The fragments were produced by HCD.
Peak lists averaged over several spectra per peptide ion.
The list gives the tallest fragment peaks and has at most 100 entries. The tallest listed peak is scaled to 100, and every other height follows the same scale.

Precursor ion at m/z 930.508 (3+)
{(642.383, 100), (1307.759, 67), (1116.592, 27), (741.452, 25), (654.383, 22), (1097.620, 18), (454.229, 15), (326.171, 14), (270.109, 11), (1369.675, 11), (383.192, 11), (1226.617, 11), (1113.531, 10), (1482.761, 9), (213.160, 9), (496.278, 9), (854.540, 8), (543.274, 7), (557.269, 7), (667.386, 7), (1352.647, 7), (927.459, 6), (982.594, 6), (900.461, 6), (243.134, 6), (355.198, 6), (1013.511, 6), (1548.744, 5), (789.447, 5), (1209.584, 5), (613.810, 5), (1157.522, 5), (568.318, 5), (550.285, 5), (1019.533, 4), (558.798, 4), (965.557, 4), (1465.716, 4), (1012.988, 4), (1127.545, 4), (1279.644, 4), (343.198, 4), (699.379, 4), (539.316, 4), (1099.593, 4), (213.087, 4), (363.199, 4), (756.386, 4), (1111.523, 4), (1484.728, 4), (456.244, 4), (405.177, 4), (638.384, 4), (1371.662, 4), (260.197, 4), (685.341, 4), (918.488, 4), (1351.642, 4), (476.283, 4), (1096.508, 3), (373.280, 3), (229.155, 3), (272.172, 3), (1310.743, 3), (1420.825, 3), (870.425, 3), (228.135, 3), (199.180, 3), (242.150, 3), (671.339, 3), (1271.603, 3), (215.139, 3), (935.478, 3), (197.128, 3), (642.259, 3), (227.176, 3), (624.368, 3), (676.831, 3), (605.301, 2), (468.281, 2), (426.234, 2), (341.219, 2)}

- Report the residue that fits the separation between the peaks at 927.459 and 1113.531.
  Observed 186.072, residue mass 186.079, matched to tryptophan (W).

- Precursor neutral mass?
  With 1.00728 as the proton mass, (m/z − 1.00728) × 3 = 2788.502 Da.

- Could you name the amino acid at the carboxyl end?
  Residue: lysine (K).

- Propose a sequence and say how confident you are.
  VINDKGENGWLE[+14.0157]IPIDQLVPGDIIK - high, 99%

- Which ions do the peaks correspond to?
  197.128: internal VP
199.180: internal II-28
213.160: b2
227.176: internal II
228.135: internal IN
242.150: internal QL
260.197: y2
270.109: internal PGD
326.171: internal PID
341.219: internal QLV
373.280: y3
383.192: internal PGDI
454.229: internal PIDQ
456.244: internal DQLV
496.278: internal PGDII
557.269: b10(2+)
605.301: b11-17(2+)
613.810: b11(2+)
624.368: y6-18
642.383: y6
654.383: y12(2+)
676.831: b12-17(2+)
685.341: b12(2+)
741.452: y7
756.386: b7
854.540: y8
870.425: b8
927.459: b9
965.557: y9-17
982.594: y9
1096.508: b10-17
1097.620: y10
1113.531: b10
1209.584: b11-17
1226.617: b11
1307.759: y12
1352.647: b12-17
1369.675: b12
1482.761: b13

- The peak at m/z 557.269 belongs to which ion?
  It is b10(2+) at m/z 557.269: the first 10 residues (VINDKGENGW), charge 2+.

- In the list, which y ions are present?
  y2, y3, y6, y7, y8, y9, y10 and y12.

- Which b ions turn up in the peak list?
  b2, b7, b8, b9, b10, b11, b12 and b13.